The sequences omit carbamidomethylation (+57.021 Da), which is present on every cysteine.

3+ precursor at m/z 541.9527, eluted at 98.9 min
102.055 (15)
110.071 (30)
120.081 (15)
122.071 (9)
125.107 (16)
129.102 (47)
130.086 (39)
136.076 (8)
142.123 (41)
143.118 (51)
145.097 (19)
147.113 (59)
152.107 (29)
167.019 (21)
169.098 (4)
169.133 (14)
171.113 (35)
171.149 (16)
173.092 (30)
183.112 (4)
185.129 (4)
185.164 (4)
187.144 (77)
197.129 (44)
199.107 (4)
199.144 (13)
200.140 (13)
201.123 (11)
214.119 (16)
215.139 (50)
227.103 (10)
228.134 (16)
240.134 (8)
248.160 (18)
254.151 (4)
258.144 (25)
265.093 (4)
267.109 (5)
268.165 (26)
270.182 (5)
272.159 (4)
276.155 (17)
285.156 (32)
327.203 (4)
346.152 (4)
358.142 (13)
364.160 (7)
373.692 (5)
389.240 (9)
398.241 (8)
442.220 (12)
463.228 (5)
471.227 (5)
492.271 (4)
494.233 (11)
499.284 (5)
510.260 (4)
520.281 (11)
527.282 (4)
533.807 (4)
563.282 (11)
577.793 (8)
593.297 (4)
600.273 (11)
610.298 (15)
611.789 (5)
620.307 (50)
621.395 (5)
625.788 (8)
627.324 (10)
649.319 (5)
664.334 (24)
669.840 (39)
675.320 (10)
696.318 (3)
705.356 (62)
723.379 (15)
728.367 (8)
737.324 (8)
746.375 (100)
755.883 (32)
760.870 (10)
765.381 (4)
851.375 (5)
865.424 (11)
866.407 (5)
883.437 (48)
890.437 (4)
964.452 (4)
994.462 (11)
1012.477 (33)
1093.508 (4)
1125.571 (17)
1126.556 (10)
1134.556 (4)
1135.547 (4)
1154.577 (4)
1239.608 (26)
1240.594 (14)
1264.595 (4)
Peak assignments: 102.055 = E immonium | 110.071 = H immonium | 129.102 = y1-18 | 130.086 = y1-17 | 143.118 = internal AV-28 | 145.097 = internal TA-28 | 147.113 = y1 | 171.113 = internal AV | 173.092 = internal TA | 187.144 = a2 | 197.129 = b2-18 | 199.107 = internal PE-28 | 200.140 = internal NL-28 | 214.119 = internal VN | 215.139 = b2 | 227.103 = internal PE | 228.134 = internal NL | 254.151 = internal TAV-18 | 258.144 = y2-18 | 267.109 = internal EH | 268.165 = b3-18 | 272.159 = internal TAV | 276.155 = y2 | 285.156 = internal AVN | 327.203 = internal VNL | 346.152 = internal EHP-18 | 358.142 = internal PEM | 364.160 = internal EHP | 373.692 = y6^2 | 389.240 = y3 | 398.241 = internal AVNL | 442.220 = y7^2 | 471.227 = internal PEML | 494.233 = internal NLEH | 499.284 = b5 | 520.281 = y4 | 563.282 = y9^2 | 600.273 = internal PEMLE | 611.789 = y10-17^2 | 620.307 = y10^2 | 649.319 = y5 | 669.840 = y11^2 | 705.356 = y12^2 | 728.367 = y6-18 | 746.375 = y6 | 755.883 = y13^2 | 865.424 = y7-18 | 866.407 = y7-17 | 883.437 = y7 | 994.462 = y8-18 | 1012.477 = y8 | 1125.571 = y9 | 1239.608 = y10
Putative IDs:
1. LTAVNLEHPEMLEK [high]
PTMs: none; Error: +1.5 ppm; Backbone bonds with an ion: 13 of 13; Protein: Glutathione S-transferase kappa 1 (GSTK1, Q9Y2Q3); Protein's organism: Homo sapiens; Residues whose order the peaks leave open: none

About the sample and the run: The sample under study is from Homo sapiens. Experimental condition: method: Q Exactive, LC-MS/MS. The spectra were recorded with HCD fragmentation.